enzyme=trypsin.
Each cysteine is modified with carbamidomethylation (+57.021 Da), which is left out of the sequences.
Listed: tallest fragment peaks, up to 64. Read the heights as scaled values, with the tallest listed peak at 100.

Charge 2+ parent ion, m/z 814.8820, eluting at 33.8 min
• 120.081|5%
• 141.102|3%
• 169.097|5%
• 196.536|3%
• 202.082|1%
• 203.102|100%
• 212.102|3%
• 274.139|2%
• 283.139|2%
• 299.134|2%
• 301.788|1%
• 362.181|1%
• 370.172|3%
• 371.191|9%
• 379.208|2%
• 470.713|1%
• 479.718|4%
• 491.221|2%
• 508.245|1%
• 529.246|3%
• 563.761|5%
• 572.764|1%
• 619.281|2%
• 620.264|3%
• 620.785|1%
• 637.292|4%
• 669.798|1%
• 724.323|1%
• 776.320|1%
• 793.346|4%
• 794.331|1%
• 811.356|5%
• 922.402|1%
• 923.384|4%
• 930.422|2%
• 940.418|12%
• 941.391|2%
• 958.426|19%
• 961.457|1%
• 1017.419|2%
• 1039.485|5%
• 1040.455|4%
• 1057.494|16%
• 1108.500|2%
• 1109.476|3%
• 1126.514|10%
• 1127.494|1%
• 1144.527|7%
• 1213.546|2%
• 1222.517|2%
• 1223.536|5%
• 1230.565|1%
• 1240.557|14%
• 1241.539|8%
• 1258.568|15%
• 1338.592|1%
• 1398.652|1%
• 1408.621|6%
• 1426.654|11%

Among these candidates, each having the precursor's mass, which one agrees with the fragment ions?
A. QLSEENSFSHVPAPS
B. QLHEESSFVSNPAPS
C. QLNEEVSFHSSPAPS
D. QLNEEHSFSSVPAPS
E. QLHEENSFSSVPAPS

B, i.e. QLHEESSFVSNPAPS. Ion matches (b and y): 5 for A, 16 for B, 9 for C, 9 for D and 8 for E.

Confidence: 0.99
Peak annotations:
120.081 → imm. F
141.102 → int(PA-CO)
169.097 → int(PA)
202.082 → int(SN)
203.102 → y2
212.102 → int(NP)
274.139 → y3
283.139 → int(NPA)
299.134 → int(SNP)
362.181 → b3-NH3
370.172 → int(SNPA)
371.191 → y4
379.208 → b3
470.713 → b8-H2O++
479.718 → b8++
491.221 → b4-NH3
508.245 → b4
529.246 → b9++
563.761 → b10-H2O++
572.764 → b10++
619.281 → b5-H2O
620.264 → b5-NH3
620.785 → b11-H2O++
637.292 → b5
669.798 → b12-NH3++
724.323 → b6
793.346 → b7-H2O
794.331 → b7-NH3
811.356 → b7
940.418 → b8-H2O
941.391 → b8-NH3
958.426 → b8
1039.485 → b9-H2O
1057.494 → b9
1126.514 → b10-H2O
1127.494 → b10-NH3
1144.527 → b10
1230.565 → a11
1240.557 → b11-H2O
1241.539 → b11-NH3
1258.568 → b11
1338.592 → b12-NH3
1398.652 → a13
1426.654 → b13